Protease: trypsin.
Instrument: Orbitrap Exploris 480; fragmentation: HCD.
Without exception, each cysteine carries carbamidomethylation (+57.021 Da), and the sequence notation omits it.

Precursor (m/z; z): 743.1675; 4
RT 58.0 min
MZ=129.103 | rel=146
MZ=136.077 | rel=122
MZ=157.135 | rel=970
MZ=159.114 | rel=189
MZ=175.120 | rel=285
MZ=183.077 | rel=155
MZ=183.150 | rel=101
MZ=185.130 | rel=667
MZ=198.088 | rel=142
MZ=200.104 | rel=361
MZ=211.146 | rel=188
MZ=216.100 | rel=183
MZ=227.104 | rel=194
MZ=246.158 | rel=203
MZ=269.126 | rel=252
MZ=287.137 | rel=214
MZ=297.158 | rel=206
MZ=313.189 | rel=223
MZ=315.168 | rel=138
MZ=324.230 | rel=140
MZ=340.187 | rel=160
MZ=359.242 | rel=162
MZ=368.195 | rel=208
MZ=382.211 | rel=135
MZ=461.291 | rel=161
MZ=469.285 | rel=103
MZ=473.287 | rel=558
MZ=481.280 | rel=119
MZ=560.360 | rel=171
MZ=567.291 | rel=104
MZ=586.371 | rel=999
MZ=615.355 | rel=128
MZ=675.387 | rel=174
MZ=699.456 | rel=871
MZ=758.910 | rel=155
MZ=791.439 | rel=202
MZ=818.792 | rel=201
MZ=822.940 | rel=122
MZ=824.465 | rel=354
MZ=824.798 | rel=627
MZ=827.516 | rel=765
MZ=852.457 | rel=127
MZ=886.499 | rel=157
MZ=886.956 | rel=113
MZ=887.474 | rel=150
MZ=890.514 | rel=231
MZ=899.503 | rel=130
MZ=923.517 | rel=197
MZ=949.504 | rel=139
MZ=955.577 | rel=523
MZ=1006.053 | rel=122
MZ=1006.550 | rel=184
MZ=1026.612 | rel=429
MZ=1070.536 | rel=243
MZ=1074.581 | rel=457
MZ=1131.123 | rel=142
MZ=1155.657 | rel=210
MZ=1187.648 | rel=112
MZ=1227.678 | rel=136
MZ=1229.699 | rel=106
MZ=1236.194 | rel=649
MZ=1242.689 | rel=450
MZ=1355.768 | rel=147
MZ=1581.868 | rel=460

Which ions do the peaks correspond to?
y1 +R	175.120
y2 +A	246.158
y3 +I	359.242
y4 +N	473.287
y5 +L	586.371
y6 +L	699.456
y7 +Q	827.516
y8 +Q	955.577
y9 +A	1026.612
y10 +E	1155.657
y11 +S	1242.689
y12 +L	1355.768
y14 +PE	1581.868
y14^2	791.439
y18^2	1006.053
y19^2 +H	1074.581
y20^2 +L	1131.123
y22^2 +PL	1236.194
y22^3	824.465
y24^3 +SV	886.499
b2 +IA	185.130
b3 +Q	313.189
y22-NH3^2	1227.678
b4-H2O	382.211
b5-H2O	481.280
b17-NH3^2	899.503
a2	157.135
internal-PL-CO	183.150
internal-QS-H2O	198.088
internal-AQ	200.104
internal-PL	211.146
internal-QS	216.100
internal-PE	227.104
internal-AQS-H2O	269.126
internal-AQS	287.137
internal-QSV-H2O	297.158
internal-QSV	315.168
internal-PLL	324.230
internal-PEL	340.187
internal-PLLH	461.291
internal-PLLHV	560.360
internal-PLLHVD	675.387
y22^3 13C	824.798
y18^2 13C	1006.550

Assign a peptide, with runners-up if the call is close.
1. IAQSVPLLHVDSKPELSEAQQLLNIAR (prob. 99%)

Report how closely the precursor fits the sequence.
The theoretical value, m/z 743.1659, yields a relative error of +2.1 ppm.